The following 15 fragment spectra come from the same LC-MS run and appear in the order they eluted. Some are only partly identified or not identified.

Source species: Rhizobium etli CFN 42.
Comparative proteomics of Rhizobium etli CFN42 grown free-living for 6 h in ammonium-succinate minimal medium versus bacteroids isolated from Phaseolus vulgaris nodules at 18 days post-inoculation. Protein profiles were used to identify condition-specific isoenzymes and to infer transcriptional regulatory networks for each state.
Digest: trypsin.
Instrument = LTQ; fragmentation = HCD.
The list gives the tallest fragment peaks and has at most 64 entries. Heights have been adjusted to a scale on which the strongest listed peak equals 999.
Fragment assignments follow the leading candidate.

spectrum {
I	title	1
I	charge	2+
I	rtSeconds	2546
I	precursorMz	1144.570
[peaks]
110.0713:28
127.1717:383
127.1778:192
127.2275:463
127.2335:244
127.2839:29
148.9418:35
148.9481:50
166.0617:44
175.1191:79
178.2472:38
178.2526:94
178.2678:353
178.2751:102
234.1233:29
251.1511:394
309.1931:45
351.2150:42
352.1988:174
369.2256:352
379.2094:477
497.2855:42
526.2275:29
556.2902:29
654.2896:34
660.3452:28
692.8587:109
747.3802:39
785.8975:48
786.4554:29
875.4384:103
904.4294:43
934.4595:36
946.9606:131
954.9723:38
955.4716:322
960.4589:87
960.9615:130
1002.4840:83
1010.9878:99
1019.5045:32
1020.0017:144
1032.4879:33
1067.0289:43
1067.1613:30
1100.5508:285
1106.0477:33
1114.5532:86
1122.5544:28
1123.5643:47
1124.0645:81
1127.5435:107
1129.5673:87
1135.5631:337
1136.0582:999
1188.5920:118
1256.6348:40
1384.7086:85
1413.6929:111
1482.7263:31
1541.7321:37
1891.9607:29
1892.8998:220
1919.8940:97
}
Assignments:
1136.0582 parent-NH3^2+
379.2094 b3
251.1511 b2
369.2256 y3
1135.5631 parent-H2O^2+
955.4716 y17^2+
1100.5508 y9
1892.8998 y17-NH3
352.1988 y3-NH3
946.9606 y17-NH3^2+
960.9615 b17^2+ 13C
1188.5920 b11
1413.6929 b13
692.8587 y11^2+
875.4384 y7
1010.9878 y18-NH3^2+
1919.8940 b17
960.4589 b17^2+
1384.7086 y11
175.1191 y1
785.8975 y13^2+
904.4294 b9
351.2150 a3
497.2855 y4
747.3802 y6
1032.4879 b10
1019.5045 y18^2+
1482.7263 y12-NH3
526.2275 internal-PGGQAN[Deamidated]
660.3452 y5
110.0713 imm. H
ID: IHQPGGQAN[Deamidated]QRPQQSYQPPR
ID confidence: secure, 99%
Also possible: none
Monoisotopic mass: 2287.1206 Da
Cleavages seen: 12 of 19
Taxon: Rhizobium etli
Stretches of unproven order: I1-H2, P4-Q7, A8-N9, P12-Q13

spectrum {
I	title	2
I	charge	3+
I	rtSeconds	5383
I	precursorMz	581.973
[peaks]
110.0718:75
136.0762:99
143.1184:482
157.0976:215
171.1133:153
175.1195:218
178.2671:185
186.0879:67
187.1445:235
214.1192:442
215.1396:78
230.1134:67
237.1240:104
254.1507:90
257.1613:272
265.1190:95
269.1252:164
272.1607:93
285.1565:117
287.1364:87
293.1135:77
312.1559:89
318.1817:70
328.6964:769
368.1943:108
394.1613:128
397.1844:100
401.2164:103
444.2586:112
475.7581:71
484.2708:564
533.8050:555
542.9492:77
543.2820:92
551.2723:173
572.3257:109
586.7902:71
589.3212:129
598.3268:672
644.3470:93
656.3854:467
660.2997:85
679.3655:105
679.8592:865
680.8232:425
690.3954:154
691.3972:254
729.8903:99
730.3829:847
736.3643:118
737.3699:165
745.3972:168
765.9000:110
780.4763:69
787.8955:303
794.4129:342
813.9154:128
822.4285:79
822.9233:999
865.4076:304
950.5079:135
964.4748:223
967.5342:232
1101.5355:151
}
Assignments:
822.9233 y15^2+
679.8592 y11^2+
730.3829 y12^2+
328.6964 y5^2+
598.3268 y10^2+
484.2708 y8^2+
533.8050 y9^2+
656.3854 y5
214.1192 b3
794.4129 y14^2+
257.1613 a4
967.5342 y8
175.1195 y1
157.0976 b2
950.5079 y8-NH3
589.3212 y10-H2O^2+
394.1613 internal-TYQ[Deamidated]
813.9154 y15-H2O^2+
285.1565 b4
765.9000 y13^2+
368.1943 b5-H2O
237.1240 internal-TY-CO
401.2164 y3
136.0762 imm. Y
265.1190 internal-TY
312.1559 internal-PVD
287.1364 y2-NH3
660.2997 b7-H2O
293.1135 internal-YQ[Deamidated]
475.7581 y8-NH3^2+
186.0879 internal-GGA
230.1134 internal-GAT
ID: VGGATYQ[Deamidated]VPVDVRPER
ID confidence: secure, 99%
Also possible: none
Monoisotopic mass: 1742.8951 Da
Cleavages seen: 11 of 15
Taxon: Rhizobium etli
Stretches of unproven order: P9-D11, V12-R13, P14-E15

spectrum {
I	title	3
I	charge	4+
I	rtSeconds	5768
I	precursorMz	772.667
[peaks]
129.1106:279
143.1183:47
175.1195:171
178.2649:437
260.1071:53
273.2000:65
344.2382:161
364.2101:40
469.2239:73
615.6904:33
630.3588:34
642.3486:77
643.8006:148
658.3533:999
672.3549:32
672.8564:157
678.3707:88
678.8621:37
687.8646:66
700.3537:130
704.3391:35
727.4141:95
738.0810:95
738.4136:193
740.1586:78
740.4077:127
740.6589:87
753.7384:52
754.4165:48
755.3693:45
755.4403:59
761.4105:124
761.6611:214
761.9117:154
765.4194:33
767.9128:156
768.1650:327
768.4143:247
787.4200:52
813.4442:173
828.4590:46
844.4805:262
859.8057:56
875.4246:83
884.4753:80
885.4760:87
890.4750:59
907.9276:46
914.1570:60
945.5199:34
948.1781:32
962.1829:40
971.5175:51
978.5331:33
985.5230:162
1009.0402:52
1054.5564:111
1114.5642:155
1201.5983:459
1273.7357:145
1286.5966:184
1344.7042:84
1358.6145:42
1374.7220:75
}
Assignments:
768.1650 parent-NH3^4+
844.4805 y16^2+
768.4143 parent-NH3^4+ 13C
738.4136 y21^3+ 13C
813.4442 y23^3+
175.1195 y1
767.9128 parent-H2O^4+
1114.5642 b10
700.3537 b12^2+
740.4077 y27^4+ 13C
1054.5564 y10
727.4141 y7
738.0810 y21^3+
678.3707 b18^3+
740.6589 y27^4+ 13C2
875.4246 b7
740.1586 y27^4+
914.1570 b25^3+
890.4750 b16^2+
753.7384 b20^3+
787.4200 b21^3+
971.5175 b27^3+
828.4590 y8
364.2101 y7^2+
630.3588 y6
978.5331 y18-NH3^2+
ID: ESLYRPEPAAERPIAVPRPETPPVSTAR picked at isotope +1
ID confidence: probable, 90%
Also possible: none
Monoisotopic mass: 3085.6309 Da
Cleavages seen: 12 of 27
Taxon: Rhizobium etli
Stretches of unproven order: S2-R5, P6-E7, P8-A10, E11-R12, P13-V16, P17-R18, P19-E20, P23-S25, T26-A27

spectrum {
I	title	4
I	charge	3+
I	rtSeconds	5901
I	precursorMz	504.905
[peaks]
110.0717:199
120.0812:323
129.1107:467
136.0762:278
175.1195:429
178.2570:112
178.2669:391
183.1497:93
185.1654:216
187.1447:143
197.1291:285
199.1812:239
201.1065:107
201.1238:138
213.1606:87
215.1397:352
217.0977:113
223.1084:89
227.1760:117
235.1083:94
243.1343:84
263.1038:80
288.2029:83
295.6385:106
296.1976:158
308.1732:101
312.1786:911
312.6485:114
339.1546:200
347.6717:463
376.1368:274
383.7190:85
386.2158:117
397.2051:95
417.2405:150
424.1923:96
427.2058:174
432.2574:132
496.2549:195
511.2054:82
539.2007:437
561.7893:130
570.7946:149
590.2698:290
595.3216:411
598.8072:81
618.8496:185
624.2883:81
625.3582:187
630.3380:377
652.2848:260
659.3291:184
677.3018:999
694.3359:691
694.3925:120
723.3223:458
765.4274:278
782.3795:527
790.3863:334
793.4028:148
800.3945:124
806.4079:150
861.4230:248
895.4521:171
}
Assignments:
677.3018 y5
312.1786 y2
723.3223 b6
539.2007 b4
175.1195 y1
790.3863 y6
590.2698 y4
136.0762 imm. Y
376.1368 b3
652.2848 b5
861.4230 y7
339.1546 y5^2+
110.0717 imm. H
427.2058 y3
295.6385 y4^2+
511.2054 a4
624.2883 a5
ID: PM[Oxidation]MYLALSYDHR
ID confidence: uncertain, 55%
Also possible: PMM[Oxidation]YLALSYDHR (uncertain, 45%)
Positional isomers that this scan does not fully resolve.
Taxon: Rhizobium etli

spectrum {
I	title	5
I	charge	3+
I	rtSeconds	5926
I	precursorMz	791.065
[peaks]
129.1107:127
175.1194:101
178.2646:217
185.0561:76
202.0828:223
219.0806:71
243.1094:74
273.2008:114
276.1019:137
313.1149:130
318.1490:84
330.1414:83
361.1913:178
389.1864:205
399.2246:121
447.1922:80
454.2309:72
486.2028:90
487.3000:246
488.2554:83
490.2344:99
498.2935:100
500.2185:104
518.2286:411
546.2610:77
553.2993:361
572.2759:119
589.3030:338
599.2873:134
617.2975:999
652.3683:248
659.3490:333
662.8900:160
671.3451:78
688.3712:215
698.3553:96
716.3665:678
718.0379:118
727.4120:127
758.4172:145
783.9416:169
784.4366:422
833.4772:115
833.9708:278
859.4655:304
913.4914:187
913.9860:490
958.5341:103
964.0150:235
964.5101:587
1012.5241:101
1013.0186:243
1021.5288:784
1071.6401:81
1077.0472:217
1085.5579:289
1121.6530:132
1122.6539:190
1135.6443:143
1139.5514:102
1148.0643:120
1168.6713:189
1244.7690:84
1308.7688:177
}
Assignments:
1021.5288 y18^2+
964.5101 y17^2+
913.9860 y16^2+
784.4366 y14^2+
659.3490 y6
859.4655 y8
1085.5579 y19^2+
833.9708 y15^2+
487.3000 y4
1013.0186 y18-NH3^2+
202.0828 b2
1077.0472 y19-NH3^2+
1168.6713 y11
662.8900 y12^2+
758.4172 y7
313.1149 b3-NH3
727.4120 y13^2+
958.5341 y9
175.1194 y1
1012.5241 y18-H2O^2+
330.1414 b3
185.0561 b2-NH3
243.1094 internal-NQ
ID: SNQNTC[Carbamidomethyl]VNQ[Deamidated]RPLVTVGDVVNR
ID confidence: probable, 90%
Also possible: SNQNTC[Carbamidomethyl]VN[Deamidated]QRPLVTVGDVVNR (outside chance, 5%)
Positional isomers that this scan does not fully resolve.
Monoisotopic mass: 2370.1710 Da
Cleavages seen: 15 of 20
Taxon: Rhizobium etli
Stretches of unproven order: S1-N2, P11-L12, G16-D17, V18-N20

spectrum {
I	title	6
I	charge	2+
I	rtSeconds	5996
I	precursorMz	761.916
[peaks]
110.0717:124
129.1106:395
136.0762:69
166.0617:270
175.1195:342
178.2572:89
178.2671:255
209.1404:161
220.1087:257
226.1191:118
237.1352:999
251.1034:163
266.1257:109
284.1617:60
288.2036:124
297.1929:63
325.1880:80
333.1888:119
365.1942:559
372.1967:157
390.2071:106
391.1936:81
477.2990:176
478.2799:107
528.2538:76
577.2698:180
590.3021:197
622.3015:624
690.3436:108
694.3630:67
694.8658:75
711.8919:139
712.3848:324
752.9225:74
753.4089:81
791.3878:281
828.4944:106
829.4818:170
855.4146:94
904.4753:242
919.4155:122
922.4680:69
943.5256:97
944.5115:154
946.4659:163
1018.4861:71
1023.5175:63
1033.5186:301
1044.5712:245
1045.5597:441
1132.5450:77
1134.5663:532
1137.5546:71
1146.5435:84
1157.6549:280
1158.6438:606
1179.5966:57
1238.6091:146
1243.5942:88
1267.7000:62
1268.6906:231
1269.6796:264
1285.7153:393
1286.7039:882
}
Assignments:
237.1352 b2
1286.7039 y11
1158.6438 y10
365.1942 b3
1045.5597 y9
175.1195 y1
712.3848 y12^2+
1269.6796 y11-NH3
1268.6906 y11-H2O
829.4818 y7
209.1404 a2
944.5115 y8
110.0717 imm. H
288.2036 y2
266.1257 internal-HQ
478.2799 b4
753.4089 parent-NH3^2+
694.3630 b6
ID: VHQLTDAEVLQ[Deamidated]IR
ID confidence: probable, 95%
Also possible: none
Monoisotopic mass: 1521.8151 Da
Cleavages seen: 8 of 12
Taxon: Rhizobium etli
Stretches of unproven order: A7-Q11

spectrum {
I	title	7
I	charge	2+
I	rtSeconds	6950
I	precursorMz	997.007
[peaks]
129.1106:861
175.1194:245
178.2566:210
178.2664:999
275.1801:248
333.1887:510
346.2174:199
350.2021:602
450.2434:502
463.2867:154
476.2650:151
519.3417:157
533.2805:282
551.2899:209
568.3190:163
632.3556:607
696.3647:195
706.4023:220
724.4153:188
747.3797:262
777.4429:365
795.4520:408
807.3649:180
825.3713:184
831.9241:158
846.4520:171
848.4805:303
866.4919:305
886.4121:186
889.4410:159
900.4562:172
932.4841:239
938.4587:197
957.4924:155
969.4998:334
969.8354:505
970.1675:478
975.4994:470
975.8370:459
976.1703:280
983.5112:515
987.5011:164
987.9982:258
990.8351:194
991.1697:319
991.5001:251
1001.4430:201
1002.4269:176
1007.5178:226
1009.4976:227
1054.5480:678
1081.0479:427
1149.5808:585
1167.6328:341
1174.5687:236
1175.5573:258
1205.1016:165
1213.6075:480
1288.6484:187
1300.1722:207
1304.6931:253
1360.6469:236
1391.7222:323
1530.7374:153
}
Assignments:
1054.5480 y10
632.3556 y6
983.5112 y9
1167.6328 y11
1391.7222 y13
747.3797 y7
987.9982 parent-NH3^2+
1304.6931 y12
175.1194 y1
1360.6469 b13
1009.4976 b10
938.4587 b9
696.3647 y13^2+
825.3713 b8
807.3649 b8-H2O
846.4520 y8
987.5011 parent-H2O^2+
889.4410 y17^2+
831.9241 y16^2+
476.2650 y4
ID: TLDEAASHLAHVDGVMLGR picked at isotope +1
ID confidence: secure, 99%
Also possible: none
Monoisotopic mass: 1990.9895 Da
Cleavages seen: 12 of 18
Taxon: Rhizobium etli
Stretches of unproven order: T1-L2, E4-A6, G14-V15, M16-G18

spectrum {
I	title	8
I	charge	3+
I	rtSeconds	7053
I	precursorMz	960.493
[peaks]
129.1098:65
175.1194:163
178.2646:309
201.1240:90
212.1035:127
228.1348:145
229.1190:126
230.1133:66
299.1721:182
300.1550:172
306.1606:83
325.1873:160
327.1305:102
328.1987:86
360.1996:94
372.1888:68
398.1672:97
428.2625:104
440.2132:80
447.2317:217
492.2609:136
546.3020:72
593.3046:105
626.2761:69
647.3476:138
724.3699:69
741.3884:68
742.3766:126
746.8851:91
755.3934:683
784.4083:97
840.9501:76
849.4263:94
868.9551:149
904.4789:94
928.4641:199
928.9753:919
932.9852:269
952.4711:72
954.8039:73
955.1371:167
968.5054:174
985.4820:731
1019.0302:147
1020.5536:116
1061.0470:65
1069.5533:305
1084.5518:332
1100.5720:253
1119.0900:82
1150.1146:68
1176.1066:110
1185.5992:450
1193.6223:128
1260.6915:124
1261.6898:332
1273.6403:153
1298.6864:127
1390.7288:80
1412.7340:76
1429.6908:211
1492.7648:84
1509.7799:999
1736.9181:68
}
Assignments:
1509.7799 y15
985.4820 y10
755.3934 y15^2+
1185.5992 y12
1084.5518 y11
1069.5533 y23^2+
932.9852 y20^2+
447.2317 y4
928.4641 y9
299.1721 internal-AGGL
968.5054 y21^2+
300.1550 b3
175.1194 y1
325.1873 internal-LPN
868.9551 y18^2+
1019.0302 y22^2+
228.1348 internal-NL
647.3476 y6
1298.6864 y13
212.1035 internal-PN
229.1190 b2
742.3766 b8
1176.1066 y25^2+
593.3046 y12^2+
784.4083 y7
360.1996 y3
904.4789 y19^2+
746.8851 y15-NH3^2+
201.1240 a2
1492.7648 y15-NH3
1119.0900 y24^2+
440.2132 b5-H2O
1412.7340 y14
546.3020 y5
724.3699 b8-H2O
626.2761 b7-NH3
372.1888 internal-SANV
1736.9181 y18
230.1133 internal-AAS
1061.0470 y23-NH3^2+
ID: IN[Deamidated]AASANVTTAGAGGLPNLTVGGSHTVSGQR
ID confidence: probable, 90%
Also possible: none
Monoisotopic mass: 2878.4533 Da
Cleavages seen: 23 of 30
Taxon: Rhizobium etli
Stretches of unproven order: I1-N2, A4-A6, G14-L16, G23-S24, G29-Q30

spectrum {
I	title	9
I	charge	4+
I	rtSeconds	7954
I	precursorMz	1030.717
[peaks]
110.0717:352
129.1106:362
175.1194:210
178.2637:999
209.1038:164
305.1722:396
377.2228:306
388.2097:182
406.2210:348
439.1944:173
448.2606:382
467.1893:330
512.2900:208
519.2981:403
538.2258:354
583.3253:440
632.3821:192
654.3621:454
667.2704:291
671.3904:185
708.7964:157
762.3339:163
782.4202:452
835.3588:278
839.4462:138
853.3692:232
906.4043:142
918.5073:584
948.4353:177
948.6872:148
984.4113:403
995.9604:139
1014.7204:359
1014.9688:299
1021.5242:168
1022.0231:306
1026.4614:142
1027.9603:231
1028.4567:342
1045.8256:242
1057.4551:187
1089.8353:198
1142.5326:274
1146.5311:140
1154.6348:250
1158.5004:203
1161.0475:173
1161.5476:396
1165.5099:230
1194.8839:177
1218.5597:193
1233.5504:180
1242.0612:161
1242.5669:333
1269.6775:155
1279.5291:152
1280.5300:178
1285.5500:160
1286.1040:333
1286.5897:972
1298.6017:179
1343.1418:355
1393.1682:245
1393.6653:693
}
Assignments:
984.4113 b9
1343.1418 b25-H2O^2+
538.2258 b5
110.0717 imm. H
1028.4567 y17^2+ 13C
1242.5669 y21^2+ 13C
467.1893 b4
667.2704 b6
835.3588 b8-H2O
1045.8256 y27^3+
853.3692 b8
1027.9603 y17^2+
175.1194 y1
1233.5504 y21-NH3^2+
1298.6017 y22^2+
1280.5300 y10 13C
439.1944 a4
762.3339 b14^2+
1242.0612 y21^2+
1285.5500 b12
708.7964 y11^2+
1279.5291 y10
995.9604 y17-CH4SO^2+
ID: AEEHAESVMPGFTHLQTAQPVTFGHHC[Carbamidomethyl]MAYVEM[Oxidation]FGR picked at isotope +1
ID confidence: uncertain, 45%
Also possible: AEEHAESVMPGFTHLQTAQPVTFGHHC[Carbamidomethyl]M[Oxidation]AYVEMFGR picked at isotope +1 (uncertain, 40%)
Positional isomers that this scan does not fully resolve.
Taxon: Rhizobium etli

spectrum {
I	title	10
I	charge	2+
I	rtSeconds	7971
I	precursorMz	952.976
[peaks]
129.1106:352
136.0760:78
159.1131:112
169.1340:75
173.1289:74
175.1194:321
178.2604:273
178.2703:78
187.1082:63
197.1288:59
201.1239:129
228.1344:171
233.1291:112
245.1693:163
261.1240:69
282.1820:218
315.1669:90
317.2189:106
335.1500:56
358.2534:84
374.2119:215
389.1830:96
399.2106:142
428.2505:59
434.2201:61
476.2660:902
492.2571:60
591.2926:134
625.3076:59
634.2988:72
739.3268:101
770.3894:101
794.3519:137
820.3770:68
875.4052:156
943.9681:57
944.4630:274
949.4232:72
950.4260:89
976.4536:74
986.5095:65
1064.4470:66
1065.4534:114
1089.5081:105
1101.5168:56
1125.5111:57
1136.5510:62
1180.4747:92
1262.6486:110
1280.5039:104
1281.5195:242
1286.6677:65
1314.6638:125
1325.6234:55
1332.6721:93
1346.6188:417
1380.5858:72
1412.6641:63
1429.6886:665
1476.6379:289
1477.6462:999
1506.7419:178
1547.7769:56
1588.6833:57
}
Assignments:
476.2660 y4
1429.6886 b11
175.1194 y1
944.4630 parent-NH3^2+
1506.7419 y12
399.2106 b3
591.2926 y5
1314.6638 b10
136.0760 imm. Y
1286.6677 a10
1412.6641 b11-NH3
434.2201 y7^2+
625.3076 b5
943.9681 parent-H2O^2+
ID: NQRPELWNIYN[Deamidated]GMIR
ID confidence: favoured, 75%
Also possible: none

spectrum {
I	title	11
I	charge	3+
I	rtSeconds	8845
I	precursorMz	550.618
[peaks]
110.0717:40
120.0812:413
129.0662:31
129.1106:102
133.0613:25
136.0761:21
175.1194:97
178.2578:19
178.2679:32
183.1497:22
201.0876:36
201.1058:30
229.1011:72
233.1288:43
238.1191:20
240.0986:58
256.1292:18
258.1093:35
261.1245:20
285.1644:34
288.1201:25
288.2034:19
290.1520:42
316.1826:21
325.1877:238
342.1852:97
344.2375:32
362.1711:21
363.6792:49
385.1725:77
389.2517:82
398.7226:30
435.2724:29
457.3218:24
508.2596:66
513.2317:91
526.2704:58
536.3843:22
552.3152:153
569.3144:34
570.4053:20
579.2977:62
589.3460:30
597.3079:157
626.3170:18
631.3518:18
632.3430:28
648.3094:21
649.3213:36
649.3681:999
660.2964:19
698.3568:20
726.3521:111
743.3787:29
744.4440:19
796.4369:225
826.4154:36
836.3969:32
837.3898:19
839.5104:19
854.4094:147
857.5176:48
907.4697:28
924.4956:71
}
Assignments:
649.3681 y5
120.0812 imm. F
325.1877 y5^2+
796.4369 y6
597.3079 b6
552.3152 y4
854.4094 b8
726.3521 b7
342.1852 b3
175.1194 y1
513.2317 internal-PSAEQ
389.2517 y3
385.1725 internal-PSAE
229.1011 b2
924.4956 y7
508.2596 b5-H2O
579.2977 b6-H2O
240.0986 internal-EQ-H2O
526.2704 b5
233.1288 internal-PY-CO
201.0876 internal-AE
826.4154 a8
258.1093 internal-EQ
569.3144 a6
836.3969 b8-H2O
201.1058 a2
398.7226 y6^2+
632.3430 y5-NH3
907.4697 y7-NH3
288.1201 internal-SAE
316.1826 y5-H2O^2+
362.1711 internal-PYT
136.0761 imm. Y
261.1245 internal-PY
238.1191 internal-PSA-H2O
698.3568 a7
837.3898 b8-NH3
660.2964 internal-PSAEQF
288.2034 y2
256.1292 internal-PSA
631.3518 y5-H2O
ID: PMLPSAEQFPYTLR
ID confidence: secure, 99%
Also possible: none
Monoisotopic mass: 1648.8283 Da
Cleavages seen: 11 of 13
Taxon: Rhizobium etli
Stretches of unproven order: P1-M2, P4-S5

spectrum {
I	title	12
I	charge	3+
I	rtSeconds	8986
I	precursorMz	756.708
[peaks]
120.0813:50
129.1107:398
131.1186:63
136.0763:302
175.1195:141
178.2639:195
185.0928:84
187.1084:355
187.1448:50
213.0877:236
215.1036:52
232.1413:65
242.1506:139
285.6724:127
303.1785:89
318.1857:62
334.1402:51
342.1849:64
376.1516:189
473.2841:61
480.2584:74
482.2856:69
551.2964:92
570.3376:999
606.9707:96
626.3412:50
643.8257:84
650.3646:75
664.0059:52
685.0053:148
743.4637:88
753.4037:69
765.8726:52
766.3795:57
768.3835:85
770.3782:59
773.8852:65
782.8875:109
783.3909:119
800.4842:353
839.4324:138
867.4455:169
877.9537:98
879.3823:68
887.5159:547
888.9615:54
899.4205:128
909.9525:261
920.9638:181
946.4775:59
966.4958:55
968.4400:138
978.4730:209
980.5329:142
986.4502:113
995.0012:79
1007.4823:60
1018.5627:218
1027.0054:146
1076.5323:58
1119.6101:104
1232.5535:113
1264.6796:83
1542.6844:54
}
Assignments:
867.4455 y8
980.5329 y9
175.1195 y1
242.1506 b2
1264.6796 y12
482.2856 y4
753.4037 y7
ID: LQMGGSDQWGNIINGVDLGHR picked at isotope +1
ID confidence: probable, 90%
Also possible: none
Monoisotopic mass: 2266.0913 Da
Cleavages seen: 7 of 20
Taxon: Rhizobium etli
Stretches of unproven order: L1-Q2, M3-W9, G10-I12, G15-D17, L18-H20

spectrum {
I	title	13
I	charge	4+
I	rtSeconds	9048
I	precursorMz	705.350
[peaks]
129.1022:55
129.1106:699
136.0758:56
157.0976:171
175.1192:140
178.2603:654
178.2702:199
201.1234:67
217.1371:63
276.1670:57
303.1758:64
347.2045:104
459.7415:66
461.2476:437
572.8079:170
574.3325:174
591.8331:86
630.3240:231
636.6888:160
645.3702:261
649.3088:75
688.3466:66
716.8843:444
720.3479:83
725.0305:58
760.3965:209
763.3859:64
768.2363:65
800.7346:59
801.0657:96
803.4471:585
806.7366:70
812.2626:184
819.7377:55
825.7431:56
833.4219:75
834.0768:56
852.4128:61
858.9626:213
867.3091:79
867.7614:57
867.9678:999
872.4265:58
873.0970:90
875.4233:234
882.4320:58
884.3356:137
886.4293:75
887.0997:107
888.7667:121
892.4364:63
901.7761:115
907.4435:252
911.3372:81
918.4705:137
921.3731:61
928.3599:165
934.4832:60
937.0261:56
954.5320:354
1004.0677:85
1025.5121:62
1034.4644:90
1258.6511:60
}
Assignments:
630.3240 y25^4+
175.1192 y1
1034.4644 b8
720.3479 y7
649.3088 y6
833.4219 y8
303.1758 y3
921.3731 b7
934.4832 y9
1258.6511 y13
136.0758 imm. Y
ID: YHEQEAYIVAQ[Deamidated]AGVPGAVTIATNMAGR
ID confidence: favoured, 80%
Also possible: YHEQEAYIVAQAGVPGAVTIATNMAGR picked at isotope +1 (outside chance, 5%)
Either deamidation, or the instrument picked a heavier isotope.
Taxon: Rhizobium etli

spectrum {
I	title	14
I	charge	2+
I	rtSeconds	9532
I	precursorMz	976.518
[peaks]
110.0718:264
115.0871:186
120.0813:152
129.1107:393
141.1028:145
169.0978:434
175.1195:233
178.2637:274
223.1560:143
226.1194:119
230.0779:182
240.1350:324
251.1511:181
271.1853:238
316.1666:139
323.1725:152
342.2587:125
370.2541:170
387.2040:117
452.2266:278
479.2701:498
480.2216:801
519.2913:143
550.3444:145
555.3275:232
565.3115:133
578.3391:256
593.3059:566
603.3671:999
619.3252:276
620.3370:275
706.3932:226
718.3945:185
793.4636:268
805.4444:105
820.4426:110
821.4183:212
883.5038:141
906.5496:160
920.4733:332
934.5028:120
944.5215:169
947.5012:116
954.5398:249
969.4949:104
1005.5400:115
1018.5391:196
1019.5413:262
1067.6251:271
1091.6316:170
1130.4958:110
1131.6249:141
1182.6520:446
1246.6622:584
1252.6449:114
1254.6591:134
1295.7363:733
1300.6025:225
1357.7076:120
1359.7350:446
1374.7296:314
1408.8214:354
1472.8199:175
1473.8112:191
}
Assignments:
480.2216 b4
1295.7363 y12-CH4SO
593.3059 b5
1359.7350 y12
1182.6520 y11-CH4SO
1408.8214 y13-CH4SO
452.2266 a4
619.3252 y5
1067.6251 y10-CH4SO
110.0718 imm. H
954.5398 y9-CH4SO
175.1195 y1
555.3275 y5-CH4SO
706.3932 b6
821.4183 b7
1018.5391 y9
1473.8112 y13 13C
718.3945 y6
230.0779 b2
1472.8199 y13
944.5215 parent-CH4SO^2+
1131.6249 y10
883.5038 y8-CH4SO
565.3115 a5
934.5028 b8
947.5012 y8
1005.5400 b9
805.4444 y14^2+
ID: NN[Deamidated]IHIIDLAQTVPM[Oxidation]LSR
ID confidence: uncertain, 50%
Also possible: N[Deamidated]NIHIIDLAQTVPM[Oxidation]LSR (uncertain, 45%)
Positional isomers that this scan does not fully resolve.
Taxon: Rhizobium etli

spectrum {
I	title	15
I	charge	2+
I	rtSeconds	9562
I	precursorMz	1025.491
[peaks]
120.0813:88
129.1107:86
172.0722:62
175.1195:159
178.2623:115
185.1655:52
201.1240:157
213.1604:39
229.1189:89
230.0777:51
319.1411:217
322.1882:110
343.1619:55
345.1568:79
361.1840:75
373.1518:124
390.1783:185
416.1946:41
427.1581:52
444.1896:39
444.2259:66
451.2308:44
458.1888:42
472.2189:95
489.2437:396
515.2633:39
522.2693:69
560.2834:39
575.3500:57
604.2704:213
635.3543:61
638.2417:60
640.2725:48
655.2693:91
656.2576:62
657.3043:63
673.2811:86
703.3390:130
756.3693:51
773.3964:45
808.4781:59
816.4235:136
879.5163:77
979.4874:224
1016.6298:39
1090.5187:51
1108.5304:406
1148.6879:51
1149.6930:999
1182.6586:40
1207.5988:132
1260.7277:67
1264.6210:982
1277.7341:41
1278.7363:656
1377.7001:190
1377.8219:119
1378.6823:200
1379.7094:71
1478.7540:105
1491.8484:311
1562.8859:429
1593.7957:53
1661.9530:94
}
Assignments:
1264.6210 y11
1108.5304 y9
489.2437 y4
979.4874 y8
604.2704 y5
1377.7001 y12
175.1195 y1
201.1240 a2
816.4235 y7
1207.5988 y10
703.3390 y6
1478.7540 y13
472.2189 y4-NH3
655.2693 b6-H2O
229.1189 b2
673.2811 b6
361.1840 y3
656.2576 b6-NH3
343.1619 b3
185.1655 internal-LV-CO
230.0777 internal-NN[Deamidated]
1090.5187 y9-H2O
458.1888 b4
213.1604 internal-LV
ID: DLNN[Deamidated]NTIGVEYLVDQGER
ID confidence: probable, 90%
Also possible: DLNNN[Deamidated]TIGVEYLVDQGER (outside chance, 5%)
Positional isomers that this scan does not fully resolve.
Monoisotopic mass: 2048.9651 Da
Cleavages seen: 15 of 17
Taxon: Rhizobium etli
Stretches of unproven order: D1-L2, G16-E17